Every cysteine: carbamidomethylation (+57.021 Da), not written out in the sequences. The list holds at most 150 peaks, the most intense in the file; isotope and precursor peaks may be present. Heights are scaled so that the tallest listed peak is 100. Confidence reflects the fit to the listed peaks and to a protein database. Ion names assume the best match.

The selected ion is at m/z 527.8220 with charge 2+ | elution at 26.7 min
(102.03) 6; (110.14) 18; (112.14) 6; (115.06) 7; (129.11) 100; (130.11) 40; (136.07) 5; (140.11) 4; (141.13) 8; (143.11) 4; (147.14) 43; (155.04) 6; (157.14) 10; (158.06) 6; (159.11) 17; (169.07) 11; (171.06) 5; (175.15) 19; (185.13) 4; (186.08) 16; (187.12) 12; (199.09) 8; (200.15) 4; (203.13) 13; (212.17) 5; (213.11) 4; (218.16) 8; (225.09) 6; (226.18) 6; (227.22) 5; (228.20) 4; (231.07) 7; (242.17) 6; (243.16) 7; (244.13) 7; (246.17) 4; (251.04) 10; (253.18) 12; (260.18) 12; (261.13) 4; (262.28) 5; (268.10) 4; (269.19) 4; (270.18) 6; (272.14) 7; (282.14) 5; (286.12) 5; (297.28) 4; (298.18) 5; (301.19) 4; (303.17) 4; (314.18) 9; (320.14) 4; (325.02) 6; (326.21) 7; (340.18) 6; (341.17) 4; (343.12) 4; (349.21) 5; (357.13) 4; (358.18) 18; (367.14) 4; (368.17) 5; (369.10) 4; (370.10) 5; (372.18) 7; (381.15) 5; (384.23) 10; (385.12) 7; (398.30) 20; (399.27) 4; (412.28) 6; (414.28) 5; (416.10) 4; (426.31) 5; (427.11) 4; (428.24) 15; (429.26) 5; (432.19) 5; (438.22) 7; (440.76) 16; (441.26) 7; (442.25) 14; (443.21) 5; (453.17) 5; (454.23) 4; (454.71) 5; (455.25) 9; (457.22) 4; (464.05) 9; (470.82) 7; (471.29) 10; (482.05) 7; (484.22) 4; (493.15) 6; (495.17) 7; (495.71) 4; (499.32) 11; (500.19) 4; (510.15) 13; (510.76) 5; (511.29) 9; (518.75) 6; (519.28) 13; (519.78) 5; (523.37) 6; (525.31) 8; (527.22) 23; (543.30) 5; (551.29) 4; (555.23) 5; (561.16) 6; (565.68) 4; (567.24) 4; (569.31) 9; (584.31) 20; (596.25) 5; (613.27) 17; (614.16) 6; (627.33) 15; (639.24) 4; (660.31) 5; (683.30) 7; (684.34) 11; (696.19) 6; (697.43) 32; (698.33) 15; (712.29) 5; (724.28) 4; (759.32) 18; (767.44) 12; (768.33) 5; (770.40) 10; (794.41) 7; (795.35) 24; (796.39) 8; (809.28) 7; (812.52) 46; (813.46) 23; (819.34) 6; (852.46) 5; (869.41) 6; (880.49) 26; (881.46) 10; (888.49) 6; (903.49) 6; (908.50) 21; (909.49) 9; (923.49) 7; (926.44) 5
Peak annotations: 147.14: y1 +K | 260.18: y2 +L | 428.24: y4 +PA | 584.31: y5 +R | 697.43: y6 +L | 812.52: y7 +D | 499.32: y9^2+ +GK | 115.06: b2 +GG | 358.18: b4 +KD | 471.29: b5 +L | 627.33: b6 +R | 795.35: b8 +PA | 908.50: b9 +L | 129.11: y1-18 | 242.17: y2-18 | 923.49: y8-17 | 225.09: b3-18 | 226.18: b3-17 | 340.18: b4-18 | 453.17: b5-18 | 767.44: a8 | 880.49: a9 | 314.18: y3-17 or b6^2+ | 429.26: y4 isotope | 698.33: y6 isotope | 796.39: b8 isotope | 813.46: y7 isotope | 909.49: b9 isotope
Peptide candidates:
#1 GGKDLRPALK: 0.99
Monoisotopic mass: 1053.6295 Da
Bonds covered: 8 of 9
Species: Escherichia coli
Residues the ladder does not order: P7-A8

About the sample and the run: Species: Escherichia coli. Sample details: material: cells. Cleavage enzyme: trypsin. Instrument: Orbitrap Fusion Lumos. Fragments were measured at unit resolution, so match them within 0.5 m/z.